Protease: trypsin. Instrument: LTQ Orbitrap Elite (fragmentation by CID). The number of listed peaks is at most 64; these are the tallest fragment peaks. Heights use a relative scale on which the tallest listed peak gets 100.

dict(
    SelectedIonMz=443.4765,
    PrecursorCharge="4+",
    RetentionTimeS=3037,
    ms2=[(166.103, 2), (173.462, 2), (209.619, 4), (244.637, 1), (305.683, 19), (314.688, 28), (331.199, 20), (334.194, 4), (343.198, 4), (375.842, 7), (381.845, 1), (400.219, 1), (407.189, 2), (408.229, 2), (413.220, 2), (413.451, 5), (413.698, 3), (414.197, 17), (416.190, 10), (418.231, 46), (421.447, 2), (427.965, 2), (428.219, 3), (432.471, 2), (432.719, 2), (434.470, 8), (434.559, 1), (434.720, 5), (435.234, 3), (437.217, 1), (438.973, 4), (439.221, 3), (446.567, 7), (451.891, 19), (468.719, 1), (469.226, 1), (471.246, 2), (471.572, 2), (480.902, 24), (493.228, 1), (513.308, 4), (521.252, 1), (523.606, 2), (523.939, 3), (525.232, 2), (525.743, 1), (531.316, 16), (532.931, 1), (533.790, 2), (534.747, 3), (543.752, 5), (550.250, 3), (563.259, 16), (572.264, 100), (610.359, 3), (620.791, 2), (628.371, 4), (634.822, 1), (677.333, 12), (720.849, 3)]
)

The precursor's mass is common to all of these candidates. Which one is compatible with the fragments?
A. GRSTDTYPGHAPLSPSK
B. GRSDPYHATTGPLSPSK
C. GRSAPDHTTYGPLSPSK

B: GRSDPYHATTGPLSPSK.

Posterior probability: 99%
Peak labels:
b11(2+): 572.26
y4: 418.23
y6(2+): 314.69
b14(3+): 480.90
y3: 331.20
y6-H2O(2+): 305.68
b13(3+): 451.89
b12(3+): 414.20
b11-H2O(2+): 563.26
y5: 531.32
b13(2+): 677.33
b4: 416.19
b10(2+): 543.75
y5-H2O: 513.31
y7(2+): 343.20
p-H2O(4+): 438.97
y7-H2O(2+): 334.19
y6: 628.37
y4(2+): 209.62
b14(2+): 720.85
b10-H2O(2+): 534.75
p-NH3(4+): 439.22
y6-H2O: 610.36
b12(2+): 620.79
b7(2+): 407.19
y3(2+): 166.10
b9(2+): 493.23
y4-H2O: 400.22
b11(3+): 381.85